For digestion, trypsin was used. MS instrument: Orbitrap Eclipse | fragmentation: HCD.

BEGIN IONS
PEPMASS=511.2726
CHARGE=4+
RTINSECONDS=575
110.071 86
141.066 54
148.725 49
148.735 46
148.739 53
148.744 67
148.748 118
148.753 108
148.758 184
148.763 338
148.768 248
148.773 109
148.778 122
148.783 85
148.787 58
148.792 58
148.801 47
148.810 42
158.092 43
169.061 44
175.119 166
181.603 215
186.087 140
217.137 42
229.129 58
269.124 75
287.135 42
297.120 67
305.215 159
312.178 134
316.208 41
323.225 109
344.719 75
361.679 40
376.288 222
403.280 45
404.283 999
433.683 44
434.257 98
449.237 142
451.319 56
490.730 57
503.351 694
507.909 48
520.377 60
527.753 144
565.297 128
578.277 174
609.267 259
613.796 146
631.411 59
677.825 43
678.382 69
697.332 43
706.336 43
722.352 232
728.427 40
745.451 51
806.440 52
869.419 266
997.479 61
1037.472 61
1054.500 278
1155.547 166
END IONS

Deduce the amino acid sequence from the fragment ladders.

Precursor at m/z 511.2726 and 4+, hence neutral mass 2041.061 Da.

y ions: C-terminus first, starting mass water plus a proton (19.018):
y1 175.119: +156.101 = R
y2 312.178: +137.059 = H
y3 449.237: +137.059 = H
y4 609.267: +160.030 = C(+57.02)
y5 722.352: +113.085 = L/I
y6 869.419: +147.067 = F
y7 997.479: +128.060 = Q
y8 1054.500: +57.021 = G
y9 1155.547: +101.047 = T
Step from the last y ion to MH+: 886.52 = a gap (residues unknown)

We read the b series from the N-terminus, starting from a proton (1.007):
b1 404.283: +403.276 = V with the terminal +304.21
b2 503.351: +99.068 = V
b3 631.411: +128.060 = Q
b? 745.451: +114.040 = maybe N, or G + G

b 745.451 plus y 1155.547 differs from the neutral mass plus two protons by 142.08 = maybe A + A

Result: (tmtpro)-VVQ(114.040 Da)(142.08 Da)TGQFLC(cam)HHR, incomplete where a mass is shown. Mass does not tell L from I, so L stands for either.

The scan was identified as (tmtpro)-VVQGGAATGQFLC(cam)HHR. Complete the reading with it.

114.040 = GG (calculated 114.043)
142.08 = AA (calculated 142.074)
The whole peptide comes to 2041.060 Da, against 2041.061 measured.

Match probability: 0.99
What each peak is:
- y1, 175.119
- y2, 312.178
- y3, 449.237
- y4, 609.267
- y5, 722.352
- y5²⁺, 361.679
- y6, 869.419
- y7, 997.479
- y8, 1054.500
- y8²⁺, 527.753
- y9, 1155.547
- y9²⁺, 578.277
- y10²⁺, 613.796
- y12²⁺, 677.825
- y13²⁺, 706.336
- b1, 404.283
- b2, 503.351
- b3, 631.411
- b5, 745.451
- y1-NH3, 158.092
- y7-NH3²⁺, 490.730
- y8-NH3, 1037.472
- y13-H2O²⁺, 697.332
- b5-NH3, 728.427
- a1, 376.288
- internal QG, 186.087
- internal TGQ-H2O, 269.124
- internal TGQ, 287.135
- imm H, 110.071
- cleaved tag, 305.215